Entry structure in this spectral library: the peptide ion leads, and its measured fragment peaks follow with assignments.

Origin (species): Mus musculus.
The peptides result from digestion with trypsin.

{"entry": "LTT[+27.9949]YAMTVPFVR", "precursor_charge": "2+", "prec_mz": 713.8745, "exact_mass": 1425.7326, "peaks": [[101.07, 10], [102.06, 13], [104.05, 6, "M immonium"], [110.07, 21], [112.09, 7, "R-NH3 immonium"], [115.09, 8], [120.08, 48, "F immonium"], [129.10, 36], [130.09, 10], [136.08, 46, "Y immonium"], [142.12, 14], [147.11, 15], [152.11, 7], [159.09, 23], [169.13, 10], [171.11, 7], [175.12, 38, "y1"], [183.15, 9], [185.13, 6], [187.14, 33, "a2"], [197.13, 34, "b2-H2O"], [199.18, 7], [201.12, 10, "TV internal"], [211.14, 6], [215.14, 29, "b2"], [235.11, 8, "YA internal"], [245.13, 7, "PF internal"], [247.11, 16], [255.14, 24], [255.17, 7], [272.17, 11], [275.10, 21], [280.17, 30, "TVP-H2O internal"], [287.15, 9], [298.18, 11, "TVP internal"], [326.17, 29, "b3-H2O"], [344.18, 10, "b3"], [346.14, 16], [348.15, 14], [388.19, 6], [461.24, 9], [465.20, 13, "TT[+27.9949]YA internal"], [501.28, 22, "y4-NH3"], [514.27, 8], [518.31, 78, "y4"], [558.34, 10], [617.38, 26, "y5"], [704.42, 8], [718.43, 74, "y6"], [840.44, 6], [841.44, 8], [849.47, 100, "y7"], [867.50, 25], [868.51, 42], [920.50, 85, "y8"], [932.51, 9], [1040.58, 7], [1041.59, 12], [1083.57, 25, "y9"], [1126.68, 15], [1154.68, 17], [1194.60, 20, "y10-H2O"], [1212.61, 32, "y10"], [1313.65, 10, "y11"]]}
Confidence: probable

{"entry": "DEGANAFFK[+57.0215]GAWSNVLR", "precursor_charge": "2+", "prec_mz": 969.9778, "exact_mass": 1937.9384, "peaks": [[120.08, 19, "F immonium"], [129.10, 11], [136.08, 11], [147.11, 8], [159.09, 6, "W immonium"], [175.09, 9], [175.12, 18, "y1"], [186.12, 7], [187.11, 7], [187.14, 7], [226.12, 13], [243.11, 8, "GAN internal"], [244.09, 11], [245.08, 12, "b2"], [275.17, 6], [288.20, 8, "y2"], [302.14, 14], [315.13, 6], [318.11, 9], [373.14, 8, "b4"], [373.19, 10], [461.27, 14], [470.15, 6, "b5-NH3"], [473.77, 12], [484.77, 15], [486.27, 7], [498.77, 8], [541.19, 13, "b6-NH3"], [544.30, 6, "y9++"], [558.21, 23, "b6"], [588.35, 19, "y5"], [591.84, 8], [612.83, 18], [614.32, 30], [617.84, 6, "y10++"], [630.35, 7], [660.26, 8], [691.37, 12, "y11++"], [705.29, 7, "b7"], [721.42, 9], [726.89, 12, "y12++"], [745.37, 7], [774.43, 22, "y6"], [775.41, 6], [783.91, 21, "y13++"], [819.43, 9, "y14++"], [845.46, 17, "y7"], [847.94, 13, "y15++"], [902.48, 100, "y8"], [912.47, 6, "y16++"], [946.54, 37], [961.46, 13, "precursor-NH3++"], [996.53, 12], [1017.58, 17], [1087.60, 50, "y9"], [1164.65, 12], [1165.62, 7], [1182.67, 6], [1224.64, 8], [1234.67, 63, "y10"], [1307.63, 9], [1381.74, 43, "y11"], [1452.78, 17, "y12"], [1566.83, 10, "y13"]]}
Confidence: probable